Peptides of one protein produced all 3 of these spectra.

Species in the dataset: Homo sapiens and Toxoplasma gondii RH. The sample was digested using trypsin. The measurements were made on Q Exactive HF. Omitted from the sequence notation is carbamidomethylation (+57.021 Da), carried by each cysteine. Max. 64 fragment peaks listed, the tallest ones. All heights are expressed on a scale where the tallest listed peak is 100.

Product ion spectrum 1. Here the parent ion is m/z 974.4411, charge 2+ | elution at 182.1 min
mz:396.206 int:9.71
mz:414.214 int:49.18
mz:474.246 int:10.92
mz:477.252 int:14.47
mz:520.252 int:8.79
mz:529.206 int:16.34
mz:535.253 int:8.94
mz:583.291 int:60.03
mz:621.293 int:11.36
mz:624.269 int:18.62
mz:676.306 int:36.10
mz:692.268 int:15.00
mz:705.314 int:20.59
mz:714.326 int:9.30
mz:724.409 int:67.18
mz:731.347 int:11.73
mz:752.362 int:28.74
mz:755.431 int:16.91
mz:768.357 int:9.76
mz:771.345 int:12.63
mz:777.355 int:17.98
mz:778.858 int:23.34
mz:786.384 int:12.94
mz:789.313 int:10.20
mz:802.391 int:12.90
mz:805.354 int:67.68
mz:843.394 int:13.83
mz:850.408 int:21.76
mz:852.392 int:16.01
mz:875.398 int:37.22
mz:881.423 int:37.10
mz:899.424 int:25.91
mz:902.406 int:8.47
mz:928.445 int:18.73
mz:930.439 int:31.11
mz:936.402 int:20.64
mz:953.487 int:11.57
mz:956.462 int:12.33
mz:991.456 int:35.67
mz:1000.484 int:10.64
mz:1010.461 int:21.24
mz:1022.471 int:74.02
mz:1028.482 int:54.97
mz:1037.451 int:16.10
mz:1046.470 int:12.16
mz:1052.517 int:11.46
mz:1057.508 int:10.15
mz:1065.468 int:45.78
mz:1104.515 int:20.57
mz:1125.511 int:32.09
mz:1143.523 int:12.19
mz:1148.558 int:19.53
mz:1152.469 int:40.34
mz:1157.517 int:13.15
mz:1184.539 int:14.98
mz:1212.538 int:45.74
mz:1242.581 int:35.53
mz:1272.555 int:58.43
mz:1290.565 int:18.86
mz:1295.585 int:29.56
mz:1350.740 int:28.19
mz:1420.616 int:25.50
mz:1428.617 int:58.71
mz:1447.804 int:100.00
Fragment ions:
396.206 → b3-H2O
414.214 → b3
529.206 → internal HFDE
624.269 → internal PYFTD
676.306 → b5
752.362 → internal PYFTDK
777.355 → a6
778.858 → b12++
805.354 → b6
843.394 → b13-H2O++
852.392 → b13++
902.406 → b7
1028.482 → y8-H2O
1065.468 → b8
1184.539 → a9
1212.538 → b9
1295.585 → b10-H2O
1428.617 → b11
Assignment: IYHFDEPYFTDKFEP
Match confidence: probable

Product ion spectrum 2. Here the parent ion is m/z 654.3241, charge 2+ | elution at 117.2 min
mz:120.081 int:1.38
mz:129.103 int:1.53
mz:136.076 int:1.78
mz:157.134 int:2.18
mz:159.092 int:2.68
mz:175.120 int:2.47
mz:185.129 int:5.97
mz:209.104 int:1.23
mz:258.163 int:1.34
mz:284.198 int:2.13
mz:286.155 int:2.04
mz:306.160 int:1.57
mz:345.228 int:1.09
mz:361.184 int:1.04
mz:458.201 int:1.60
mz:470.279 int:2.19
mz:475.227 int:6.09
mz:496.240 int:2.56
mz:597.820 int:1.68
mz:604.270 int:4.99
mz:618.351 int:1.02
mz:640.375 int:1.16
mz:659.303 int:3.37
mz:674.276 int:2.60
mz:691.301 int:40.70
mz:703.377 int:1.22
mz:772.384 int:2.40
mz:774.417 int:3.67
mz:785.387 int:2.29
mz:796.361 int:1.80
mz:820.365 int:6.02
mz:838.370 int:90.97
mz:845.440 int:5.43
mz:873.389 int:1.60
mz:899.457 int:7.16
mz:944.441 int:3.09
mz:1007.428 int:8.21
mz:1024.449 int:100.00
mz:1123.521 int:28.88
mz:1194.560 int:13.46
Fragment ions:
120.081 → Imm-F
157.134 → a2
159.092 → Imm-W
175.120 → y1
185.129 → b2
284.198 → b3
286.155 → y2-H2O
361.184 → y3
458.201 → y4-NH3
470.279 → b4
475.227 → y4
604.270 → y5
674.276 → y6-NH3
691.301 → y6
820.365 → y7-H2O
838.370 → y7
1007.428 → y8-NH3
1024.449 → y8
1123.521 → y9
1194.560 → y10
Assignment: LAVWFSENGER
Match confidence: secure

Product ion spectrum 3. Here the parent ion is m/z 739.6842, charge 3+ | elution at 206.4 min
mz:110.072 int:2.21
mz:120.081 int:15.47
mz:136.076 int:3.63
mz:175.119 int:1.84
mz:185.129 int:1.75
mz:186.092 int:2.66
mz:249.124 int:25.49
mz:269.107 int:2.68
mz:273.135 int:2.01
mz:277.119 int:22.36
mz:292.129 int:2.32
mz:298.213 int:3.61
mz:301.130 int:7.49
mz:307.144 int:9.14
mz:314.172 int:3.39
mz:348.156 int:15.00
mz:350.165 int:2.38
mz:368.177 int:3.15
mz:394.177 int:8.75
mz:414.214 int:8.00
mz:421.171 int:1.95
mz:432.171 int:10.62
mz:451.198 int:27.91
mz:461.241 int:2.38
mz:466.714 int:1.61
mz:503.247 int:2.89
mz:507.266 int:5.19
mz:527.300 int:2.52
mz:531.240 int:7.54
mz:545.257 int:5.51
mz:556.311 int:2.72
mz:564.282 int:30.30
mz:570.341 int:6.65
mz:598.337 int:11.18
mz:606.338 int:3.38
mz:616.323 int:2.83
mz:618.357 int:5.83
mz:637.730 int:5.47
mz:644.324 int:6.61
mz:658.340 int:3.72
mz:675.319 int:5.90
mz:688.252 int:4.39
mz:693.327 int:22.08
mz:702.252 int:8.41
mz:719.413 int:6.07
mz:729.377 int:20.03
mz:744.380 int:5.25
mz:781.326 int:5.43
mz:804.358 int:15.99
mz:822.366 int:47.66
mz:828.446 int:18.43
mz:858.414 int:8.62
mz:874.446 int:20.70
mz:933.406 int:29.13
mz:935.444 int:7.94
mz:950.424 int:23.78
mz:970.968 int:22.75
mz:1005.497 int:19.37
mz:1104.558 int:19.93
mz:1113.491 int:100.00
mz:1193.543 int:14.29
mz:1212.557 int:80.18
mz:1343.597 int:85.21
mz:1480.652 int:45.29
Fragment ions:
110.072 → Imm-H
120.081 → Imm-F
136.076 → Imm-Y
185.129 → internal AL
249.124 → a2
269.107 → internal HM
273.135 → internal YH-CO
277.119 → b2
292.129 → internal YQ
298.213 → internal ALI
301.130 → internal YH
307.144 → y2
314.172 → internal EAL
348.156 → b3
368.177 → internal HMV
394.177 → y3
414.214 → internal IYH
421.171 → internal YQE
432.171 → internal YHM
451.198 → y4
461.241 → b4
466.714 → y8-H2O++
503.247 → b8++
527.300 → internal LIYH
531.240 → internal YHMV
545.257 → internal IYHM
556.311 → b5-H2O
564.282 → y5
675.319 → y6-H2O
693.327 → y6
804.358 → y7-H2O
822.366 → y7
874.446 → b7
933.406 → y8-NH3
935.444 → y15++
950.424 → y8
970.968 → y16++
1005.497 → b8
1104.558 → b9
1113.491 → y9
1212.557 → y10
1343.597 → y11
1480.652 → y12
Assignment: FEALIYHMVYQEELGSCK
Match confidence: secure

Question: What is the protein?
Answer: Eukaryotic translation initiation factor 3 subunit I (BN1205_083580, B9PTM0, Toxoplasma gondii).

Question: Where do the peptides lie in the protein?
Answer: LAVWFSENGER (34-44), FEALIYHMVYQEELGSCK (275-292), IYHFDEPYFTDKFEP (321-335).

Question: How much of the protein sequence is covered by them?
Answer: The protein has 335 residues and they cover 44 of them (13%).